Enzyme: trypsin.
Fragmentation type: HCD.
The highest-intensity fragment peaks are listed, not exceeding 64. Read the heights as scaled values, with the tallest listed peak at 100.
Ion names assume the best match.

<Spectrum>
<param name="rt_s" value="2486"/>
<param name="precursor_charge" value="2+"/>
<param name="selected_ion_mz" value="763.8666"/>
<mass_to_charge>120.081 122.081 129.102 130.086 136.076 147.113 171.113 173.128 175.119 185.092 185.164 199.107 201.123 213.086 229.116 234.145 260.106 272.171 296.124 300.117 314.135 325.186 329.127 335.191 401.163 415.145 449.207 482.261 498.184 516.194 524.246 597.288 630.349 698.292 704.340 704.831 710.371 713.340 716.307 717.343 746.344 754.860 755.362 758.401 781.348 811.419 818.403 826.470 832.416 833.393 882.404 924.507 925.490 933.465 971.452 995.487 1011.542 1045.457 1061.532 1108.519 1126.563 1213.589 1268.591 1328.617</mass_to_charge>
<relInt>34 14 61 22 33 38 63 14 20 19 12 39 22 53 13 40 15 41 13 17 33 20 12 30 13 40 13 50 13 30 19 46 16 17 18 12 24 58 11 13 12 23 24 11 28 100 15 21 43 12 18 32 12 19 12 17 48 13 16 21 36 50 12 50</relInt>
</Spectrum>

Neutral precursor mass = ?
Multiplying (m/z − 1.00728) by 2 gives a neutral mass of 1525.719 Da.

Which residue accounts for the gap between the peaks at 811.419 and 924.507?
Subtraction gives 113.088, which matches the residue mass of leucine or isoleucine (L/I) (113.084).

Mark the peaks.
m/z 120.081: immonium F
m/z 129.102: y1-H2O
m/z 130.086: y1-NH3
m/z 147.113: y1
m/z 171.113: a2
m/z 173.128: SI-CO internal
m/z 185.092: PD-CO internal
m/z 199.107: b2
m/z 201.123: SI internal
m/z 213.086: PD internal
m/z 229.116: ID internal
m/z 234.145: y2
m/z 296.124: b3-H2O
m/z 300.117: PDS internal
m/z 314.135: b3
m/z 335.191: y3
m/z 401.163: b4
m/z 415.145: PDSD internal
m/z 482.261: y4
m/z 498.184: b5-H2O
m/z 516.194: b5
m/z 597.288: y5
m/z 698.292: b7-H2O
m/z 704.340: y13-H2O++
m/z 704.831: y13-NH3++
m/z 710.371: y6
m/z 713.340: y13++
m/z 716.307: b7
m/z 754.860: prec-H2O++
m/z 755.362: prec-H2O++ iso1
m/z 811.419: y7
m/z 924.507: y8
m/z 1011.542: y9
m/z 1045.457: b10
m/z 1126.563: y10
m/z 1213.589: y11
m/z 1328.617: y12

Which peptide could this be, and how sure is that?
TPDSDSITIDFTSK - 0.99

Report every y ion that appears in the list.
y1, y2, y3, y4, y5, y6, y7, y8, y9, y10, y11, y12 and y13.

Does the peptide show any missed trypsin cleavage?
No.

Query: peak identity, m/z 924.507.
At m/z 924.507 the ion is y8, which denotes the last 8 residues (ITIDFTSK), charge 1+.

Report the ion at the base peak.
The ion at m/z 811.419 is y7, corresponding to the last 7 residues (TIDFTSK), charge 1+.